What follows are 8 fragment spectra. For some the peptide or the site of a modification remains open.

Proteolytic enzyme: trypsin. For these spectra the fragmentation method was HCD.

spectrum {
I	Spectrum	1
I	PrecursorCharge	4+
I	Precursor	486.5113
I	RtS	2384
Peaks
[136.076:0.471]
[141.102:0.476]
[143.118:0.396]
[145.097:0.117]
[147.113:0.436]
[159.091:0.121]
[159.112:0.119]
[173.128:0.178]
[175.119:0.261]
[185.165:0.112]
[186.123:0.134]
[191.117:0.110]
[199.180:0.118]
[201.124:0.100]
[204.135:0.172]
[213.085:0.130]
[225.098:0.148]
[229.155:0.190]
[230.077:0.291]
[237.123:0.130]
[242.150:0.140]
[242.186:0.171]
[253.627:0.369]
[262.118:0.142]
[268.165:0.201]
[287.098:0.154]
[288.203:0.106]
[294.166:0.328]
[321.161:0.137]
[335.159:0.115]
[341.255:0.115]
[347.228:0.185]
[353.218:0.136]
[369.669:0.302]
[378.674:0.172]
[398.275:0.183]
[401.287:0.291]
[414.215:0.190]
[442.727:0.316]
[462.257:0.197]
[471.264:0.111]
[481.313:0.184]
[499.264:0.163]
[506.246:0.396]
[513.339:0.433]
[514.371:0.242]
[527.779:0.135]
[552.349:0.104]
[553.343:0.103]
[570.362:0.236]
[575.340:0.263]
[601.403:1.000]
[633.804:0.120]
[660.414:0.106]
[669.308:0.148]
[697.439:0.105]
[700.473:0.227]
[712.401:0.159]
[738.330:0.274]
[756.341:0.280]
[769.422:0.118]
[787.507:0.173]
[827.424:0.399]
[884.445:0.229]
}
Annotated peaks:
  147.113 y1
  347.228 y3
  462.257 y4
  575.340 y5
  712.401 y6
  527.779 y9++
  341.255 b3
  513.339 b5
  660.414 b6
  242.186 y2-H2O
  633.804 y11-NH3++
Hits:
* KVITAFNDDLNHLDSLK, almost certain
Intensity explained: 17%
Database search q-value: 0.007
Order not fixed by the main ion series: K1-I3, T4-A5, N7-D8, D9-N11, S15-L16

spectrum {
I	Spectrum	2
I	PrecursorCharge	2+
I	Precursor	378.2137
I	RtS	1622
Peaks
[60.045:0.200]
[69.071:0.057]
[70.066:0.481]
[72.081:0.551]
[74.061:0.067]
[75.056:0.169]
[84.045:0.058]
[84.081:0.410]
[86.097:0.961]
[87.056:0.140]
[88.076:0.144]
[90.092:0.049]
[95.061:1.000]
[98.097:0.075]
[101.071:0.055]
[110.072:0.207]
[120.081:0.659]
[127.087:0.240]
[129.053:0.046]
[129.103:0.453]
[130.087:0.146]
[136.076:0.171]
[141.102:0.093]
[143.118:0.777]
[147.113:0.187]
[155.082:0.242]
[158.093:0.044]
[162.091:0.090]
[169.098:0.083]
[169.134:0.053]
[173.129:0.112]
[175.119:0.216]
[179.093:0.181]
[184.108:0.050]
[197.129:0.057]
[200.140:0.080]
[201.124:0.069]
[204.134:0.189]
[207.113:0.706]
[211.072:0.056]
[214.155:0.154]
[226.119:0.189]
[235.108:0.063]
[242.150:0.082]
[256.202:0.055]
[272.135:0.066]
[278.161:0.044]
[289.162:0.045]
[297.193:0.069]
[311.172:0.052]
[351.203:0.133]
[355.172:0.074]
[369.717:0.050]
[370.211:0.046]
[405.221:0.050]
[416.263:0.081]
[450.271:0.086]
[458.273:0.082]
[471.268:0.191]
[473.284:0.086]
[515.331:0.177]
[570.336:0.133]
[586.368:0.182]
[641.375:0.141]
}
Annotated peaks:
  147.113 y1
  204.134 y2
  169.098 b2
  129.103 y1-H2O
  130.087 y1-NH3
  141.102 a2
  70.066 immonium P
  72.081 immonium V
  84.081 immonium K-NH3
  110.072 immonium H
  120.081 immonium F
Hits:
* APVFHGK, less likely
* GAGPGGALR, less likely

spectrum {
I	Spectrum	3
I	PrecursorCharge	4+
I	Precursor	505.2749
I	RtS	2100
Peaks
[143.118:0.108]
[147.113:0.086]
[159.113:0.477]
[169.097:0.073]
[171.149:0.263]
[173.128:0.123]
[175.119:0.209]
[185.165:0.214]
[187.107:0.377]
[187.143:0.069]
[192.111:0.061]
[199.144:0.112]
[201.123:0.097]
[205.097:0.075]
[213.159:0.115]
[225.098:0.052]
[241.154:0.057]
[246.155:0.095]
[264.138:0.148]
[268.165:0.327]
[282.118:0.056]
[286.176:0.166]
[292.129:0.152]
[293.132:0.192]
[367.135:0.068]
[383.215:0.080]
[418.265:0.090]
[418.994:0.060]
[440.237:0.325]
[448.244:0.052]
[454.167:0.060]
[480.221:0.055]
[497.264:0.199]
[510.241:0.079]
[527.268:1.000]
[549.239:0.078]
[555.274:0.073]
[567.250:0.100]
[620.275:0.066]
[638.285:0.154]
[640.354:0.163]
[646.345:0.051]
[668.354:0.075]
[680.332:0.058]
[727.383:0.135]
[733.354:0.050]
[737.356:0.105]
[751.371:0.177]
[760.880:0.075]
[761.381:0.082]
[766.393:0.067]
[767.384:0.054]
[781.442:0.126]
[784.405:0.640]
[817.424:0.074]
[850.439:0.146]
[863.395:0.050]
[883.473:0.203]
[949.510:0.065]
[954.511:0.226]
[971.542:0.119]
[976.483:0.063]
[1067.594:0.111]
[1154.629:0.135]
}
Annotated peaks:
  175.119 y1
  246.155 y2
  383.215 y3
  192.111 y3++
  440.237 y4
  527.268 y5
  264.138 y5++
  640.354 y6
  727.383 y7
  784.405 y8
  883.473 y9
  954.511 y10
  1067.594 y11
  1154.629 y12
  760.880 y16++
  817.424 y17++
  187.107 b2
  286.176 b3
  510.241 y5-NH3
  766.393 y8-H2O
  767.384 y8-NH3
  169.097 b2-H2O
  268.165 b3-H2O
  159.113 a2
  171.149 int(VV-CO)
  173.128 int(SL-CO)
  185.165 int(VL-CO)
  199.144 int(VV)
  201.123 int(SL)
  213.159 int(VL)
  225.098 int(HS)
  282.118 int(SGH)
  367.135 int(GGDH)
  761.381 y16++ 13C
Hits:
* VSVVLGGDHSLAVGSISGHAR, almost certain
Intensity explained: 70%
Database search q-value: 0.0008
Order not fixed by the main ion series: V1-S2, G6-H9

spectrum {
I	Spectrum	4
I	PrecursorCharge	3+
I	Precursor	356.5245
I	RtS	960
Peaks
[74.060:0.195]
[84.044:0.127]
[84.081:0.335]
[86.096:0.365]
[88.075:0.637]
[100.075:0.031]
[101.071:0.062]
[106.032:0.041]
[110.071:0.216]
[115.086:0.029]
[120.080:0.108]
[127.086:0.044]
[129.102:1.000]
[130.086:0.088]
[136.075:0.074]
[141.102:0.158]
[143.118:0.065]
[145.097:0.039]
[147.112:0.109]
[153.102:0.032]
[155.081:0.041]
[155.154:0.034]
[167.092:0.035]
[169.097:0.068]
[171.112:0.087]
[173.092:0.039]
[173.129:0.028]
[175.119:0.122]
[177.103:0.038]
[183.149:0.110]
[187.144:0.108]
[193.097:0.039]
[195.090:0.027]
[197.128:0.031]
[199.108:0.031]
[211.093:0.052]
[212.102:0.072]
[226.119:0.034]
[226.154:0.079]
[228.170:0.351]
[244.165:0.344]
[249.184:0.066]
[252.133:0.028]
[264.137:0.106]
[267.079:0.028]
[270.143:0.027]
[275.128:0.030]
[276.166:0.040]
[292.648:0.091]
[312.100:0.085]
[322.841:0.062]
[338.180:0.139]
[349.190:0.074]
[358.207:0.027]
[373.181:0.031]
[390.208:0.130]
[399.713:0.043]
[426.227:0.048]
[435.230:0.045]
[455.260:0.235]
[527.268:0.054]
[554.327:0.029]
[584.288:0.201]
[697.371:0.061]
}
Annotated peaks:
  175.119 y1
  276.166 y2
  390.208 y3
  527.268 y4
  264.137 y4++
  584.288 y5
  292.648 y5++
  697.371 y6
  349.190 y6++
  399.713 y7++
  435.230 y8++
  322.841 y9+++
  199.108 b2
  270.143 b3
  373.181 y3-NH3
  426.227 y8-H2O++
  252.133 b3-H2O
  74.060 a1
  171.112 a2
  86.096 immonium L/I
  110.071 immonium H
Hits:
* TPATLGHNTR, almost certain
Intensity explained: 29%
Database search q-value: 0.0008
Order not fixed by the main ion series: none

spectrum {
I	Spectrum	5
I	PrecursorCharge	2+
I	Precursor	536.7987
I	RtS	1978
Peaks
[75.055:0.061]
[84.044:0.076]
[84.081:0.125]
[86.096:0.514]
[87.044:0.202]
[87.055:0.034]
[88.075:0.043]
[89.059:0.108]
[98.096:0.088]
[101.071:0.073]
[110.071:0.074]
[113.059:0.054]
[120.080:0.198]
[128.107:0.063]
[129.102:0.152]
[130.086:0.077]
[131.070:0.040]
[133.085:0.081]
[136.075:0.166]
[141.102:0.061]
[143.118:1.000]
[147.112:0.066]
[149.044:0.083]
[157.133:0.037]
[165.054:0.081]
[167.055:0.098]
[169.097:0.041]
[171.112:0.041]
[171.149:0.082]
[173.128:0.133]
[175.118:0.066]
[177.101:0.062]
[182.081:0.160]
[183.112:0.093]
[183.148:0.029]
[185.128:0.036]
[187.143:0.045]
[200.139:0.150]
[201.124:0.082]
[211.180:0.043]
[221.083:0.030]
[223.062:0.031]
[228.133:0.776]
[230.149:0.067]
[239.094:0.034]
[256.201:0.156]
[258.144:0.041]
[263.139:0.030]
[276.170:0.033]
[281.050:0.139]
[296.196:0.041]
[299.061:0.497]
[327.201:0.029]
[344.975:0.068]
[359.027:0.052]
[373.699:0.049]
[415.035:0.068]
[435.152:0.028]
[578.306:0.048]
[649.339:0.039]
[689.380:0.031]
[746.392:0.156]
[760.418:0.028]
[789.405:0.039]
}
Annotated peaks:
  175.118 y1
  578.306 y4
  649.339 y5
  746.392 y6
  373.699 y6++
  228.133 b2
  327.201 b3
  200.139 a2
  84.044 immonium Q-NH3
  86.096 immonium L/I
  87.055 immonium N
  101.071 immonium Q
  120.080 immonium F
Hits:
* INVPAFQQR, highly likely
Intensity explained: 31%
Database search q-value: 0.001
Order not fixed by the main ion series: I1-N2, F6-Q8

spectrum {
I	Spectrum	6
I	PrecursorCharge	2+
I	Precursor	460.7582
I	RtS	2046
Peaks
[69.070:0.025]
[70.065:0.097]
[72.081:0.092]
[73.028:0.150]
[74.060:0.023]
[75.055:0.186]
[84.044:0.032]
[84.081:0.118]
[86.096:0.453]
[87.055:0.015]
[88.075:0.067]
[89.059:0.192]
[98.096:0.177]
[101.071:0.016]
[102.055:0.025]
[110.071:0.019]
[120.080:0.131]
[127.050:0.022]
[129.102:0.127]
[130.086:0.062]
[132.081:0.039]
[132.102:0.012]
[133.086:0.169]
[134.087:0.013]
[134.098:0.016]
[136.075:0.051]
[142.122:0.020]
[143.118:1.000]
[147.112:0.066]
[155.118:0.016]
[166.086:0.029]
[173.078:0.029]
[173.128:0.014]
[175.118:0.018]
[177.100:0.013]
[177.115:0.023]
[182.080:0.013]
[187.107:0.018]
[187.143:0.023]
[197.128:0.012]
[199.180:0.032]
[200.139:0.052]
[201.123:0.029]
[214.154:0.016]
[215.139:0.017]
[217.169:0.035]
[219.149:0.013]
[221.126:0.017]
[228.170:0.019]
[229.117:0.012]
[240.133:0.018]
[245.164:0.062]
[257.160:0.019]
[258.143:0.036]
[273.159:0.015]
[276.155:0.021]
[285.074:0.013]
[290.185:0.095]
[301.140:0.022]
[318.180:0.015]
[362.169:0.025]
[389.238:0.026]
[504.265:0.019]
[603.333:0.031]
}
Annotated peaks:
  147.112 y1
  389.238 y3
  504.265 y4
  603.333 y5
  318.180 b3
  129.102 y1-H2O
  130.086 y1-NH3
  143.118 a2
  290.185 a3
  362.169 int(FVD)
  72.081 immonium V
  84.044 immonium E-H2O
  84.081 immonium K-NH3
  86.096 immonium L/I
  102.055 immonium E
  120.080 immonium F
Hits:
* IGFVDELK, highly likely
Intensity explained: 54%
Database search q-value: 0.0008
Order not fixed by the main ion series: I1-F3, E6-L7

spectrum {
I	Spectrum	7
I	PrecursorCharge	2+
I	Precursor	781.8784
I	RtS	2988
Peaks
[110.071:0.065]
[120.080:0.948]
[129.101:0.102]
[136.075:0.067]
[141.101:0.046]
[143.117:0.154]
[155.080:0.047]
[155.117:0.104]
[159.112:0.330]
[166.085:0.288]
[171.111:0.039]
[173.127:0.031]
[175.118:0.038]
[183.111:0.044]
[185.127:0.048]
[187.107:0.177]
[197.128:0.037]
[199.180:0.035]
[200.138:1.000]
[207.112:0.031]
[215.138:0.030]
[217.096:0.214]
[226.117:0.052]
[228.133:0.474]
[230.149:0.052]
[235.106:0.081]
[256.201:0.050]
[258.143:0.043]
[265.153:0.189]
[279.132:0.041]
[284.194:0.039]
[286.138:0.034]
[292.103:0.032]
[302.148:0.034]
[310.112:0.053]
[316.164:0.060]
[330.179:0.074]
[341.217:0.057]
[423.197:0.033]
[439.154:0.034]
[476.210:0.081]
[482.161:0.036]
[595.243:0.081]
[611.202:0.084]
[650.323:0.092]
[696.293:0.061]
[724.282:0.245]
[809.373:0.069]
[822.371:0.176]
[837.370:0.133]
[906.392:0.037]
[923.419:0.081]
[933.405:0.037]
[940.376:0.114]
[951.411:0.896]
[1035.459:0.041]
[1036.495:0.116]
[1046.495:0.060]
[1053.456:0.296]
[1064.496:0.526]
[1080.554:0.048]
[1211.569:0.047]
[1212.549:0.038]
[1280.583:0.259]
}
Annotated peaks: -
Hits: no peptide assigned

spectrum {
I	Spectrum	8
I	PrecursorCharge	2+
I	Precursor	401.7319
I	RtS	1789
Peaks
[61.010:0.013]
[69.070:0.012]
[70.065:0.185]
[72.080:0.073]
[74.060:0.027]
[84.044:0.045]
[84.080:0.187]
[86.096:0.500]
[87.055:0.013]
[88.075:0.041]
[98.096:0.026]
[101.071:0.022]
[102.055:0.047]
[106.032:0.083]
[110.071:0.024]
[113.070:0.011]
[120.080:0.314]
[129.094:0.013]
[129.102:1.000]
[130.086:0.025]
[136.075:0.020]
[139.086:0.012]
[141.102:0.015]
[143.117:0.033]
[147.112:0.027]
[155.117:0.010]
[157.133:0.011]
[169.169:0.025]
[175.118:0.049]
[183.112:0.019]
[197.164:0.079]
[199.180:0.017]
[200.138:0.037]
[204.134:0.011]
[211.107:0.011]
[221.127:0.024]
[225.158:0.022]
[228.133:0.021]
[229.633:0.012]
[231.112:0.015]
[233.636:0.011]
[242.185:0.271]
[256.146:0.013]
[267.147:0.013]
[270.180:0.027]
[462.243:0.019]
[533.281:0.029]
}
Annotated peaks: -
Hits: no reliable match